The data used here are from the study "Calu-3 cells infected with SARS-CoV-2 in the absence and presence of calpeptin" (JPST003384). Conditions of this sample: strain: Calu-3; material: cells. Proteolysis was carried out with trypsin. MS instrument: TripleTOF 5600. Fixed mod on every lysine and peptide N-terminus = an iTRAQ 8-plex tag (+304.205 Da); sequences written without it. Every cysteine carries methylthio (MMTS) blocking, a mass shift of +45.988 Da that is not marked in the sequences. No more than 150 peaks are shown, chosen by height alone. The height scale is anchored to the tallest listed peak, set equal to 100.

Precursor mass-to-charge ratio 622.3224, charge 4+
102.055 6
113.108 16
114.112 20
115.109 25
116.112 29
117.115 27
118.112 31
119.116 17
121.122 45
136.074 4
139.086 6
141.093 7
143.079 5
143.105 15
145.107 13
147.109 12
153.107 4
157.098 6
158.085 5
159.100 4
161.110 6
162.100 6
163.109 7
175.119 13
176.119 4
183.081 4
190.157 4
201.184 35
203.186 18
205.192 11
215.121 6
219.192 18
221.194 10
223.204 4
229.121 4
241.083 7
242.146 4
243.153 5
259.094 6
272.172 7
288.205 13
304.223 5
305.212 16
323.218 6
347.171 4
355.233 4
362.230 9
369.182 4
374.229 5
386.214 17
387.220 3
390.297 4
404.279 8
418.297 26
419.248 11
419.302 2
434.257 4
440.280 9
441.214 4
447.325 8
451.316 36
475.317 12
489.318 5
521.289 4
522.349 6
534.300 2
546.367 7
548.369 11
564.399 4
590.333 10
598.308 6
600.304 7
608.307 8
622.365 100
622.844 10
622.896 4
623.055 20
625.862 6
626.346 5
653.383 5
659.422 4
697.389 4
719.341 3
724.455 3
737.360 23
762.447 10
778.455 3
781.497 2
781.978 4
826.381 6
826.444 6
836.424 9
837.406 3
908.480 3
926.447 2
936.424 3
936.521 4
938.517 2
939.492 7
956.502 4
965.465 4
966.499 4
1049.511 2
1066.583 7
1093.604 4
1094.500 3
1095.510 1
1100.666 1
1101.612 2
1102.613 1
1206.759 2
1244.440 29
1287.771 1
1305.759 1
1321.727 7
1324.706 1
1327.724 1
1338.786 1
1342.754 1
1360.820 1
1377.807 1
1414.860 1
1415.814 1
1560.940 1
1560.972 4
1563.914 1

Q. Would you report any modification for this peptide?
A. No, none to report.

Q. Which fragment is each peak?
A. tag reporter (121.12), tag reporter (118.11), tag reporter (116.11), tag reporter (117.12), tag reporter (115.11), b4+ (737.36), tag reporter (114.11), tag reporter (119.12), y3+ (386.21), intact tag (305.21), tag reporter (113.11), y1+ (175.12), y10++ (590.33), b5+ (836.42), b3+ (608.31), y2+ (272.17), y9+ (1066.58), y12+ (1321.73), y11++ (625.86), E immonium (102.06), b2+ (521.29), b6+ (965.47), y3-NH3+ (369.18), b4-H2O+ (719.34), b7+ (1094.50), y3+ iso1 (387.22), b7+ iso1 (1095.51)

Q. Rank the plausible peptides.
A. {"SESEVEEAAAIIAQRPDNPR": "99%"}

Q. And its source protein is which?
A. Drebrin (DBN1, Q16643), residues 272 to 291.

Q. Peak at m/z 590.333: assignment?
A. You are looking at y10++ at m/z 590.333, which corresponds to the last 10 residues (IIAQRPDNPR), charge 2+.

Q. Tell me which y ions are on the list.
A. y1, y2, y3, y9, y10, y11 and y12.